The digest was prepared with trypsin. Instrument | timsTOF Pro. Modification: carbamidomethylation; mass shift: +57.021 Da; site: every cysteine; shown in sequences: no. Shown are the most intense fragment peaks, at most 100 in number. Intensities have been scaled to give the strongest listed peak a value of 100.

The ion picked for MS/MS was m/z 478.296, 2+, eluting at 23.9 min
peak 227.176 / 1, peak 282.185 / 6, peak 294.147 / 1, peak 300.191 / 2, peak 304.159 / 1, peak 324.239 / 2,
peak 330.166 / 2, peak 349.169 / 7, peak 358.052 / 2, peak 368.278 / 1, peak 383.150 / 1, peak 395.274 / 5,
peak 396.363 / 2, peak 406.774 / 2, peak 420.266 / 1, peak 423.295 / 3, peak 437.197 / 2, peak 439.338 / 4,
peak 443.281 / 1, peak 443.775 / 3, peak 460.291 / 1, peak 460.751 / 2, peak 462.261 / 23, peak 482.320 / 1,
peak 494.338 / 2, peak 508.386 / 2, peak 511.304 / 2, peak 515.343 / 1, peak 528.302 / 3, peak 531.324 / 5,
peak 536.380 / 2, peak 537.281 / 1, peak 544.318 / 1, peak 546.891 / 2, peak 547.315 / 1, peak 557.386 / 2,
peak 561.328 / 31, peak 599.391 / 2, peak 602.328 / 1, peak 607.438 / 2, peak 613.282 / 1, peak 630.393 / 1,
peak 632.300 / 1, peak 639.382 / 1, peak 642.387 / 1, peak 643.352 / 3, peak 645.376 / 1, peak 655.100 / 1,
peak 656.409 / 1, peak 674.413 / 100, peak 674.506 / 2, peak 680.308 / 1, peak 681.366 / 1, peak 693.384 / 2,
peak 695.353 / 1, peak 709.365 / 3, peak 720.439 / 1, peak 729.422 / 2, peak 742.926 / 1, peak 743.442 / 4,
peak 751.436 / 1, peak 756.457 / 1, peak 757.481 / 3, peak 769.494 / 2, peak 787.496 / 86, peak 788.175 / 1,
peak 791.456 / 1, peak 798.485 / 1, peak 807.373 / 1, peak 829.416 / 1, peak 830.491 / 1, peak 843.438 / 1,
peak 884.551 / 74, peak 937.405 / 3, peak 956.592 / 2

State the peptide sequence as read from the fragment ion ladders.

A neutral mass of 954.577 Da follows from the precursor at m/z 478.296 with charge 2+.

y series read C-terminus first; origin at water plus a proton (19.018):
y? 349.169: +330.151 = a stretch that the mass alone does not identify
y? 462.261: +113.092 = L/I
y? 561.328: +99.067 = V
y? 674.413: +113.085 = L/I
y? 787.496: +113.083 = L/I
y? 884.551: +97.055 = P
Spacing between the final y ion and MH+: 71.03 = A

b ladder, read from the N-terminal end, beginning with a proton (1.007):
b? 282.185: +281.178 = a stretch that the mass alone does not identify
b? 395.274: +113.089 = L/I
b? 494.338: +99.064 = V

Combined: APLLVL<gap 330.151>. These steps give only the mass of each gap. Leu and Ile weigh the same, so both are written L.

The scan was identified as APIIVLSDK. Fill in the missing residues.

Gap 330.151 -> SDK (330.154)
The peptide's calculated mass is 954.575 Da.

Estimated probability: 99%
Fragment assignments:
227.176 int II
282.185 b3
349.169 y3
395.274 b4
462.261 y4
494.338 b5
561.328 y5
656.409 y6-H2O
674.413 y6
769.494 y7-H2O
787.496 y7
884.551 y8